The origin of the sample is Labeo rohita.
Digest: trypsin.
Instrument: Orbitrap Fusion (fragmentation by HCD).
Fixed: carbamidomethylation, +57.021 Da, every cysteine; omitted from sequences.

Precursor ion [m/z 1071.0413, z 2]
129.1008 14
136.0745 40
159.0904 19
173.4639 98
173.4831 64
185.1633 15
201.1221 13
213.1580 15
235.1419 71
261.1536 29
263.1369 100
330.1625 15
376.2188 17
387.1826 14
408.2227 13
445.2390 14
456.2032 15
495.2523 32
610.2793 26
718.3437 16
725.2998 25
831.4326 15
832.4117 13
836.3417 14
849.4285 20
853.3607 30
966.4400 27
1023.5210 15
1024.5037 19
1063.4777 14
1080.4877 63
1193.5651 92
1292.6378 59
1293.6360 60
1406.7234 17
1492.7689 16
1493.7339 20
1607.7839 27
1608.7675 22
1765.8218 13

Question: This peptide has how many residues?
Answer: 19 residues long.

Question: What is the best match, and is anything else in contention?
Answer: VYLSADSLVLNLQDDSFNK 99%

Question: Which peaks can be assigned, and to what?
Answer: 129.10: y1-H2O+, 136.07: immonium Y, 185.16: internal LV-CO, 201.12: internal LS, 213.16: internal LV, 235.14: a2+, 261.15: y2+, 263.14: b2+, 376.22: b3+, 387.18: internal LSAD, 408.22: y3+, 445.24: b4-H2O+, 495.25: y4+, 610.28: y5+, 718.34: b7-H2O+, 725.30: y6+, 836.34: y7-NH3+, 849.43: b8+, 853.36: y7+, 966.44: y8+, 1080.49: y9+, 1193.57: y10+, 1292.64: y11+, 1293.64: y11+ isotope, 1492.77: y13+, 1607.78: y14+

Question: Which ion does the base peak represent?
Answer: The ion at m/z 263.1369 is b2+, corresponding to the first 2 residues (VY), charge 1+.

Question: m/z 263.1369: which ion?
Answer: The ion b2+ accounts for m/z 263.1369: the first 2 residues (VY), charge 1+.

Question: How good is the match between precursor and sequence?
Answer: A theoretical m/z of 1071.0417 puts the error at -0.4 ppm.

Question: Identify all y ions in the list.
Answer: y2, y3, y4, y5, y6, y7, y8, y9, y10, y11, y13 and y14.